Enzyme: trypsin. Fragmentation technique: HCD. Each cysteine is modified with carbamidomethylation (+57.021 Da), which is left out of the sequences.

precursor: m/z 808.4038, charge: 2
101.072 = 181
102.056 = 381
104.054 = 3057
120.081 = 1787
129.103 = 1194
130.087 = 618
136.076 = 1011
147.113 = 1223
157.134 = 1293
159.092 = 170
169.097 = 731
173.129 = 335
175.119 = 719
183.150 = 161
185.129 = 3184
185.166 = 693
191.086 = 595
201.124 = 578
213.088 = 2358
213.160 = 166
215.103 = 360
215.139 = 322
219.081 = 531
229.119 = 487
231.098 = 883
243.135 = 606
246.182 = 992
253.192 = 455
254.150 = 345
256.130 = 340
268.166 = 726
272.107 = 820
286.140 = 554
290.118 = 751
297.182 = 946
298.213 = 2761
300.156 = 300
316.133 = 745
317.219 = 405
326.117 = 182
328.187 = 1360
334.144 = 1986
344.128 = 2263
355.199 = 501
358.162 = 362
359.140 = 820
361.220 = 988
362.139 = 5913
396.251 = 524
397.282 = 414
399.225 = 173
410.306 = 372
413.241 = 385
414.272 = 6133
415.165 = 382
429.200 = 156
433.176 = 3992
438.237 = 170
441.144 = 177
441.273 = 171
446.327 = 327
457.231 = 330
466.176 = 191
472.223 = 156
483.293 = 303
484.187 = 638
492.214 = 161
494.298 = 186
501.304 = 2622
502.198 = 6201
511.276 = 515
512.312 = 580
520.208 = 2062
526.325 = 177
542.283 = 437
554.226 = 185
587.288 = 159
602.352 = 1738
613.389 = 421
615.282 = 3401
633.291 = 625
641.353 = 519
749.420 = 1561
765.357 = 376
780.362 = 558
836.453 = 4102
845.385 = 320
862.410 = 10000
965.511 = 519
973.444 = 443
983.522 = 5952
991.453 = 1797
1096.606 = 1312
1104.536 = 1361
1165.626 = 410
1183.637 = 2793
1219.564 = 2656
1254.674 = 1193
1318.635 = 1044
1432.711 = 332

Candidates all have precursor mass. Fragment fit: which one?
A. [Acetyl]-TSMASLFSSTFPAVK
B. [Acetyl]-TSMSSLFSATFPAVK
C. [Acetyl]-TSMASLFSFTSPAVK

Candidate C, [Acetyl]-TSMASLFSFTSPAVK. Series b and y, matched ions: 16 for A, 7 for B and 18 for C.

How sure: 99%
Peak labels: 502.20 -> b5-H2O | 414.27 -> y4 | 983.52 -> y9 | 362.14 -> b3 | 836.45 -> y8 | 433.18 -> b4 | 615.28 -> b6-H2O | 104.05 -> imm(M) | 1183.64 -> y11 | 501.30 -> y5 | 213.09 -> b2-H2O | 344.13 -> b3-H2O | 520.21 -> b5 | 334.14 -> a3 | 120.08 -> imm(F) | 602.35 -> y6 | 749.42 -> y7 | 1096.61 -> y10 | 147.11 -> y1 | 129.10 -> y1-H2O | 1254.67 -> y12 | 246.18 -> y2 | 231.10 -> b2 | 272.11 -> int SMA-H2O | 290.12 -> int SMA | 169.10 -> int PA | 268.17 -> int PAV | 633.29 -> b6 | 130.09 -> y1-NH3 | 191.09 -> int SM-CO | 201.12 -> int SL | 780.36 -> b7 | 286.14 -> int TSP | 219.08 -> int SM | 965.51 -> y9-H2O | 355.20 -> int SPAV | 1165.63 -> y11-H2O | 317.22 -> y3 | 415.17 -> b4-H2O | 256.13 -> int SPA | 173.13 -> int SL-CO | 483.29 -> y5-H2O | 492.21 -> a5